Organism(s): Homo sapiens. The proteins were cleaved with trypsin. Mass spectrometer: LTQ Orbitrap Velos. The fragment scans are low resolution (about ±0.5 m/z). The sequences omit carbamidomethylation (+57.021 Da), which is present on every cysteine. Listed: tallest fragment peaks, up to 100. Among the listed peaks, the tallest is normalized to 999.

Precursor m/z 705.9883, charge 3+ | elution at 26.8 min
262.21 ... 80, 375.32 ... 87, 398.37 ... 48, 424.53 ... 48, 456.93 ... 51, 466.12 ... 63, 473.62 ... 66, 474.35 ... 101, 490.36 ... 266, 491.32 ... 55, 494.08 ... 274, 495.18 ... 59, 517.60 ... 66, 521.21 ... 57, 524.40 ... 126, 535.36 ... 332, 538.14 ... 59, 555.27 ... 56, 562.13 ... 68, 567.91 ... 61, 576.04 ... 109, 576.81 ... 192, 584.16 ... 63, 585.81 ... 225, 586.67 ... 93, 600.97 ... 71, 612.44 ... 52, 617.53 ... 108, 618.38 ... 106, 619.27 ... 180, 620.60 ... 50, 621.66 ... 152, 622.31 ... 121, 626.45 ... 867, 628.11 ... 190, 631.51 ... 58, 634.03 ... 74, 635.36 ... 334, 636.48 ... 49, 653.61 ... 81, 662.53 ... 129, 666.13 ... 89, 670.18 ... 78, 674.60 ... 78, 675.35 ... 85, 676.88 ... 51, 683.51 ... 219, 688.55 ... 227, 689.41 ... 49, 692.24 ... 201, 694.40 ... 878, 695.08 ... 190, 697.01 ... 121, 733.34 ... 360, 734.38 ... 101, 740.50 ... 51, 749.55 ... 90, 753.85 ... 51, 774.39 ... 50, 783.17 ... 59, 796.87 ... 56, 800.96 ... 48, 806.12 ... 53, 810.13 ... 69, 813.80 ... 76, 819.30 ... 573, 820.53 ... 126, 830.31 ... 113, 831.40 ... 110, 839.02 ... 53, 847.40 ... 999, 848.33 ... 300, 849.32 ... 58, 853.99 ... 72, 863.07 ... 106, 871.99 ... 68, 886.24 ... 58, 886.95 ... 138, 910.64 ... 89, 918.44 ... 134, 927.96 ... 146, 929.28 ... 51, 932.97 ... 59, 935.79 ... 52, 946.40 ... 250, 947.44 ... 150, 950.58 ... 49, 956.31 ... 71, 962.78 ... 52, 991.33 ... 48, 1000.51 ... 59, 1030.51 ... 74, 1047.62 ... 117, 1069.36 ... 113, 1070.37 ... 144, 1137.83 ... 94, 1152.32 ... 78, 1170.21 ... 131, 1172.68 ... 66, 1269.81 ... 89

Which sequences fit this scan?
TDQGCHQELTVNNEDISR
Posterior probability: 99%
Other contenders: none close

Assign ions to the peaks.
y2 (262.21); y3 (375.32); y4 (490.36); y5 (619.27); y6 (733.34); y7 (847.40); y8 (946.40); y9 (1047.62); y9 2+ (524.40); y16 2+ (950.58); b5 (562.13); b8 (956.31); b9 (1069.36); b9 2+ (535.36); b10 2+ (585.81); b11 2+ (635.36); b12 2+ (692.24); b13 2+ (749.55); b14 2+ (813.80); b16 2+ (927.96); y9-NH3 (1030.51); b10-H2O 2+ (576.81); b11-H2O 2+ (626.45); b12-H2O 2+ (683.51); y4 iso1 (491.32); y6 iso1 (734.38); y7 iso1 (848.33); y8 iso1 (947.44)

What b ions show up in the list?
b5, b8, b9, b10, b11, b12, b13, b14 and b16.